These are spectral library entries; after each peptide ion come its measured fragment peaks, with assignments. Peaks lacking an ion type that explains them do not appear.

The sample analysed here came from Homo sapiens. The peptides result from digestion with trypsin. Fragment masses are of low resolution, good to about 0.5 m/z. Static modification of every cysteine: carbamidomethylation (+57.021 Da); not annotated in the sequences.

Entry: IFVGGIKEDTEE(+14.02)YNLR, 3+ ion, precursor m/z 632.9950
261.1 : 8 b2
402.1 : 4 y3
655.8 : 3 y10++
691.3 : 5 y5-NH3
708.3 : 7 y5
741.0 : 5 y12++
769.6 : 38 y13++
819.2 : 100 y14++
How sure: 85%